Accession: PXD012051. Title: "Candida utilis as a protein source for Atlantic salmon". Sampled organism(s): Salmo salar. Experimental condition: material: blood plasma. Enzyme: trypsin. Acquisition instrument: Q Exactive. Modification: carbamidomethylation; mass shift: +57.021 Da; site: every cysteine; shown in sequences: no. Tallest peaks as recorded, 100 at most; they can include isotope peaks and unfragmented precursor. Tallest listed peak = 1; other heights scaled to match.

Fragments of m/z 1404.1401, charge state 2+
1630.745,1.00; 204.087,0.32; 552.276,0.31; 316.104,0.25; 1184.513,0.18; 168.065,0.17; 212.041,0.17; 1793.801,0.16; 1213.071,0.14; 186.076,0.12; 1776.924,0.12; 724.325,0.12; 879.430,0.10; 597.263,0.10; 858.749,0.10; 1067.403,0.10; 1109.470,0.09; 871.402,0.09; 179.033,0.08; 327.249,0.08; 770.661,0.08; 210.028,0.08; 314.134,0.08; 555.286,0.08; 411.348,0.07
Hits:
1. ASAQEWDILYPEQEYIFGDFTER	0.60
Precursor neutral mass: 2806.266 Da
Fragment matches: 1630.745 -> y13, 552.276 -> y4, 1793.801 -> y14, 724.325 -> y6, 871.402 -> y7